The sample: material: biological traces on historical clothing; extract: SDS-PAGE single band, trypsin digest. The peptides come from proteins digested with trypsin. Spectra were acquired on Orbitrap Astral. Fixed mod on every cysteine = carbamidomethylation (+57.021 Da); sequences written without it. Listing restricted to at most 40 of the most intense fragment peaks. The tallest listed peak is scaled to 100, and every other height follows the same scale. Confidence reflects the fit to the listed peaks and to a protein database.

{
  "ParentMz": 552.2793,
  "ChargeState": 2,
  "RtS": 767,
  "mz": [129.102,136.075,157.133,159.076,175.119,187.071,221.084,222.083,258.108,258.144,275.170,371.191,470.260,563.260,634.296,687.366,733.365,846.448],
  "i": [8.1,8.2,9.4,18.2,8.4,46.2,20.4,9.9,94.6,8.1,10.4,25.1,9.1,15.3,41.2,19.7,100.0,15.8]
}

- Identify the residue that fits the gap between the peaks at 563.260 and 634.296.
  Gap 71.036: alanine (A), residue mass 71.037.

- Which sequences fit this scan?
    DAAIVACQQK 0.99

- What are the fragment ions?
  129.102: y1-H2O; 159.076: a2; 187.071: b2; 258.108: b3; 258.144: y2-NH3; 275.170: y2; 371.191: b4; 470.260: b5; 563.260: y4; 634.296: y5; 733.365: y6; 846.448: y7

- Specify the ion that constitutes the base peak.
  m/z 733.365 = y6; the last 6 residues (VACQQK), charge 1+.